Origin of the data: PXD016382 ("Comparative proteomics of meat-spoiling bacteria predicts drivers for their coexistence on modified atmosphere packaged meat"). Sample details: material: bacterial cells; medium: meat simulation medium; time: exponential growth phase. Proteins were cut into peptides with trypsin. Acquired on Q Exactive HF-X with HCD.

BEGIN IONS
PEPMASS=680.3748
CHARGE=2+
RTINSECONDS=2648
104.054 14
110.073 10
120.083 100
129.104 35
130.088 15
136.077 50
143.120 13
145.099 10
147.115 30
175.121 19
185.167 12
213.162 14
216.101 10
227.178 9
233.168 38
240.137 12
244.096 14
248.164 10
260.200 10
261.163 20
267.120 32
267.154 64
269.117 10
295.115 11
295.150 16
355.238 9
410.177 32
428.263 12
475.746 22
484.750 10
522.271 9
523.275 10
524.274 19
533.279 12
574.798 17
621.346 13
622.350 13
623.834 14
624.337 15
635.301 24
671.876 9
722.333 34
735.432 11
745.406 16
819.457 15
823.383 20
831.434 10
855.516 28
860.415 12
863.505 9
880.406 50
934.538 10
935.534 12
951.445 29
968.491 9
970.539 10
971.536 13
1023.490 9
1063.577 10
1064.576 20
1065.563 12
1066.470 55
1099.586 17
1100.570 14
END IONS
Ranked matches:
#1 LFEDPDRLNLK: confident
Modifications: none
Formula: C61H98N16O19
Mass error: +11.5 ppm
Share of listed intensity explained: 29%
Backbone bonds with an ion: 6 of 10
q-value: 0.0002
Neutral mass: 1358.735 Da
Interpreted peaks:
120.08,immonium F
129.10,y1-H2O
130.09,y1-NH3
147.12,y1
233.17,a2
260.20,y2
261.16,b2
428.26,y7++
484.75,b8-H2O++
623.83,y10++
624.34,y10++ isotope
855.52,y7
968.49,b8-H2O
970.54,y8
1099.59,y9
Probably co-isolated: FFDAGTSGGMSGAR [z=2] - y1 175.12, b2 295.15, b3 410.18, y7 635.30, y8 722.33, y9 823.38, y10 880.41, y11 951.45, y12 1066.47